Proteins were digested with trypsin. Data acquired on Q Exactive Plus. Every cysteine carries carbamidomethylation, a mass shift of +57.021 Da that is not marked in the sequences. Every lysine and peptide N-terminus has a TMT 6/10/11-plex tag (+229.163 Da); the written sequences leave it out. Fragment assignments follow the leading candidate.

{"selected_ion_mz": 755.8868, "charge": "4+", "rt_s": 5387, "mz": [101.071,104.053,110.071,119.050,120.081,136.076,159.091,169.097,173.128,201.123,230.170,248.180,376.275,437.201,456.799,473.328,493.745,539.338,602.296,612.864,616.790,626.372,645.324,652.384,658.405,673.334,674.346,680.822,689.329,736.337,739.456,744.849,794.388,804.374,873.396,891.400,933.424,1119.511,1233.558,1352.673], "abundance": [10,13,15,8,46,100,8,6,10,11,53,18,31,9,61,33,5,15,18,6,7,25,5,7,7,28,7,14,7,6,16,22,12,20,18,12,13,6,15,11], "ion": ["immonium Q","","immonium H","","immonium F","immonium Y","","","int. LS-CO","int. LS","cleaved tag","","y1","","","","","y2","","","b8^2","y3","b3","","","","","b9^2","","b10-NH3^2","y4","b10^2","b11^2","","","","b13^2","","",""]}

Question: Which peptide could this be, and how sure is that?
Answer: YDHQTQTEQQVYDIGFVLSYK [fairly confident]